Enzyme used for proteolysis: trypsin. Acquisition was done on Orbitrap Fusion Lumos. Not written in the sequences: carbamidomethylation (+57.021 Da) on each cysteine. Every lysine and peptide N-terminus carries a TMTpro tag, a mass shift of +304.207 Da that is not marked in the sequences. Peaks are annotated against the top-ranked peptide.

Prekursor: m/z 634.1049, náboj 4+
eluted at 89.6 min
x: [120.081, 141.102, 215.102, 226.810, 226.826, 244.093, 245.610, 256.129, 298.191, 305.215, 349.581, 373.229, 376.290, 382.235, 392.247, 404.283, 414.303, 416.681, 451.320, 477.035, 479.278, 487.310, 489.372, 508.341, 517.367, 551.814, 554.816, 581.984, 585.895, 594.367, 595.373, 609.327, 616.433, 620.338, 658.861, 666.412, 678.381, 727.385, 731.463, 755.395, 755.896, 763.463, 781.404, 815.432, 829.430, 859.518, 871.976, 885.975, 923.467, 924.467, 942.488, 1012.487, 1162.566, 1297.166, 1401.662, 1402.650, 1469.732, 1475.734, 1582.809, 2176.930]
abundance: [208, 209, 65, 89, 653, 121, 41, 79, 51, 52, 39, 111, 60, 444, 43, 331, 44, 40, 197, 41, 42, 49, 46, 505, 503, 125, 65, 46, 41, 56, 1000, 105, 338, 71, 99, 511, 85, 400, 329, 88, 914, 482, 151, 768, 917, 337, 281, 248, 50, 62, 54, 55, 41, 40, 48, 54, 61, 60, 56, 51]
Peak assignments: 451.320: y1 +K | 508.341: y2 +G | 595.373: y3 +S | 298.191: y3(2+) | 666.412: y4 +A | 763.463: y5 +P | 382.235: y5(2+) | 609.327: y9(2+) | 658.861: y10(2+) +V | 781.404: y12(2+) +NM | 404.283: b1 +V | 517.367: b2 +I | 616.433: b3 +V | 731.463: b4 +D | 859.518: b5 +Q | 373.229: y5-H2O(2+) | 829.430: y13-NH3(2+) | 376.290: a1 | 489.372: a2 | 215.102: internal-VD | 244.093: internal-DQ | 256.129: internal-PAS | 120.081: imm(F) | 305.215: intact tag
Candidate peptides:
* VIVDQINMVDGFLPASGK, carrying a sodium ion in place of a proton (+21.982 Da) at an undetermined site | 0.90
Organism: Bdellovibrio bacteriovorus